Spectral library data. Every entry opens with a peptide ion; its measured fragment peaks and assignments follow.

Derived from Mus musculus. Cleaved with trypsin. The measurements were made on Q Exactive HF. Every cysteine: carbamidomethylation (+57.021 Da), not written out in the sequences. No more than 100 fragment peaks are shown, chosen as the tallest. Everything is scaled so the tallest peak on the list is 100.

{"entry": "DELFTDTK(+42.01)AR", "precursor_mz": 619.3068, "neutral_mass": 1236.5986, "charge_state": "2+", "mz": [86.097, 94.965, 110.199, 120.081, 126.093, 157.859, 213.541, 217.083, 245.077, 299.303, 305.616, 313.155, 358.160, 517.312, 632.327, 733.383, 809.742, 845.036, 880.448, 993.542], "intensity": [43, 11, 11, 32, 13, 12, 50, 56, 100, 12, 13, 12, 20, 26, 23, 77, 12, 13, 47, 18], "ion": ["L/I immonium", "", "", "F immonium", "K(ac)-17 immonium", "", "", "a(2)", "b(2)", "", "", "", "b(3)", "y(4)", "y(5)", "y(6)", "", "", "y(7)", "y(8)"]}
Est. probability: 0.99

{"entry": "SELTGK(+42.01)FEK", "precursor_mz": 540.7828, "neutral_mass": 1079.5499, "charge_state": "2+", "mz": [84.045, 84.081, 86.097, 110.072, 120.081, 121.408, 126.055, 126.092, 129.102, 130.086, 136.075, 140.107, 143.118, 147.113, 157.134, 167.813, 169.132, 171.076, 181.083, 187.088, 187.144, 189.088, 191.118, 201.124, 213.263, 217.081, 228.134, 229.117, 234.145, 260.138, 269.136, 276.153, 281.135, 295.116, 307.142, 423.226, 437.852, 502.273, 530.304, 650.352, 751.398, 864.477], "intensity": [13, 38, 100, 23, 25, 11, 12, 44, 22, 9, 33, 15, 13, 19, 9, 7, 9, 12, 29, 9, 20, 54, 10, 14, 28, 41, 11, 9, 7, 13, 40, 8, 14, 40, 8, 16, 9, 8, 8, 30, 28, 20], "ion": ["E-18 immonium", "K-17 immonium", "L/I immonium", "", "F immonium", "", "", "K(ac)-17 immonium", "y(1)-18", "y(1)-17", "", "", "K(ac) immonium", "y(1)", "", "", "", "", "", "", "", "a(2)", "", "", "", "b(2)", "", "", "", "", "", "y(2)", "", "", "", "y(3)", "", "", "", "y(5)", "y(6)", "y(7)"]}
Est. probability: 0.99